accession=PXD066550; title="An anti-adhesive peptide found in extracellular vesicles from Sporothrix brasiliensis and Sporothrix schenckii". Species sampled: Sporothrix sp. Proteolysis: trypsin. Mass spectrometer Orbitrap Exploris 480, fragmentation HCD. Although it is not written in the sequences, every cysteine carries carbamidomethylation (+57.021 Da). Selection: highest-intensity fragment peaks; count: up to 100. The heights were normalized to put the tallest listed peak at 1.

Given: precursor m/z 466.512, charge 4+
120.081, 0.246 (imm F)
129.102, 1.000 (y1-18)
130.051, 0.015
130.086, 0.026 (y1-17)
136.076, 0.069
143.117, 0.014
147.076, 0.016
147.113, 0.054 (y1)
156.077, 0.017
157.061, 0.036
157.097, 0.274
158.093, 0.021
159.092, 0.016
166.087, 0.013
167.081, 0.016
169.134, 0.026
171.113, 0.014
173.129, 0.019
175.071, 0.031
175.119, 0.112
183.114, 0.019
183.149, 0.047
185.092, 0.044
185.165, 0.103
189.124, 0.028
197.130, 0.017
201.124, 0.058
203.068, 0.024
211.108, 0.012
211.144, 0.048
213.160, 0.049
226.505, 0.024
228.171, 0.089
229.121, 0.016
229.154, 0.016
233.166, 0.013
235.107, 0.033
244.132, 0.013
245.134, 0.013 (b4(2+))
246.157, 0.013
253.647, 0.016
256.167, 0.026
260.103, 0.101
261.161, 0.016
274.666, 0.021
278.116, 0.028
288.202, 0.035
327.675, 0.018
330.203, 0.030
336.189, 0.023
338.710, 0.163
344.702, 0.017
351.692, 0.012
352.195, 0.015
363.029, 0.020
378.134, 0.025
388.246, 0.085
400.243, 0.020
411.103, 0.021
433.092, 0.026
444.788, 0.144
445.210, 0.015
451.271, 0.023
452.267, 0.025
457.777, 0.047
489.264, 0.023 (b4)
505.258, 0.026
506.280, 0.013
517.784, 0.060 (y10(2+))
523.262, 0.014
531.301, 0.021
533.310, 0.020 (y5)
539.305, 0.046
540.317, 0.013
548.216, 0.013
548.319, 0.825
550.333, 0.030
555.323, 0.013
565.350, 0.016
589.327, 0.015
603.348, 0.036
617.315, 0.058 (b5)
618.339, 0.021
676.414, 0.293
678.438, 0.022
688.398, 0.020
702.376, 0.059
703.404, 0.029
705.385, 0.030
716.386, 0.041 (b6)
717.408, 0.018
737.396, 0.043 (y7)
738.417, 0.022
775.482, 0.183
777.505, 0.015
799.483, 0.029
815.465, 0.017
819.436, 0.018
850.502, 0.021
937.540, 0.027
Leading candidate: FRGQQVLPSIGFGSNKK - 90%
Mods: none | Monoisotopic mass: 1862.0163 Da | Residues the ladder does not order: F1-Q4, P8-I10, G11-F12, G13-K16